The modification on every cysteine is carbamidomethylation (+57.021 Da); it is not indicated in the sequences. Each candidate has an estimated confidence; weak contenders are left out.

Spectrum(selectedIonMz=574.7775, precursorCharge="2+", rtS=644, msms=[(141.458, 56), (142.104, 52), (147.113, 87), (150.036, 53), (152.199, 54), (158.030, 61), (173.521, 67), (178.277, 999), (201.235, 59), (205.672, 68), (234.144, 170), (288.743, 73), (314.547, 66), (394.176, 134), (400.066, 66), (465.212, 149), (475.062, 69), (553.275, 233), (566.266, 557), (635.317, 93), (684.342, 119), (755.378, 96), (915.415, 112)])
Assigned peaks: 147.113 y1; 234.144 y2; 394.176 y3; 465.212 y4; 635.317 y6; 684.342 b6; 755.378 b7; 915.415 b8; 566.266 precursor-NH3²⁺
Peptide: [Carbamyl]-GQERAVACSK
Probability: 0.85
Formula: C44H77N17O17S
Calculated mass: 1147.5404 Da
Mass error: +0.0 ppm
Bonds covered: 5 of 9
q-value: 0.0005

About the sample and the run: Species in the dataset: Homo sapiens and Mus musculus. PAC digest on HILIC beads (KingFisher) with trypsin; nanoLC on 25 cm Aurora C18 column, 70 min gradient; Orbitrap Fusion Lumos, DIA mode (45 windows). Sample conditions: genotype: JMJD5 wild type. Digestion of the proteins employed trypsin. Instrument used: Orbitrap Fusion Lumos. Fragmentation used: HCD.